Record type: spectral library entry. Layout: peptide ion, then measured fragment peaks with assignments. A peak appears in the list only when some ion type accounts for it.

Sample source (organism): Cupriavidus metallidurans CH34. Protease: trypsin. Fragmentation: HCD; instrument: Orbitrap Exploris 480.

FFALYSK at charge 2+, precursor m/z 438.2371
120.081 100 imm F
129.102 8 y1-H2O
136.076 9 imm Y
147.113 6 y1
157.133 3 internal AL-CO
185.129 4 internal AL
191.118 3 internal FA-CO
216.133 3 y2-H2O
219.113 4 internal FA
234.144 13 y2
251.103 2 internal YS
267.149 12 a2
295.141 2 b2
332.199 3 internal FAL
366.185 2 b3
397.208 8 y3
510.291 4 y4
581.331 9 y5
728.398 2 y6
P(correct): 99%

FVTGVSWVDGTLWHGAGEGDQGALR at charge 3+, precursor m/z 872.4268
201.123 7 internal VT
219.149 100 a2
240.135 7 internal VTG-H2O
246.124 7 internal SW-CO
247.144 39 b2
258.143 18 internal VTG
274.120 18 internal SW
324.145 5 internal WH
345.177 7 internal TGVS
348.192 8 b3
387.201 14 b4-H2O
405.213 17 b4
416.262 5 y4
476.287 8 a5
504.278 4 b5
527.295 4 y5-NH3
544.320 45 y5
584.279 23 y12^2+
677.321 6 y13^2+
716.366 17 y7
733.865 5 y14^2+
784.376 4 y15^2+
812.895 22 y16^2+
845.414 5 y8
870.408 17 y17^2+
902.430 21 y9
919.941 20 y18^2+
973.470 16 y10
1012.982 13 y19^2+
1030.490 89 y11
1047.484 6 y20-H2O^2+
1056.505 29 y20^2+
1134.542 7 y22^2+
1167.550 67 y12
1185.069 12 y23^2+
1353.632 36 y13
1466.725 11 y14
1624.780 10 y16
1739.822 13 y17
1838.874 5 y18
P(correct): 99%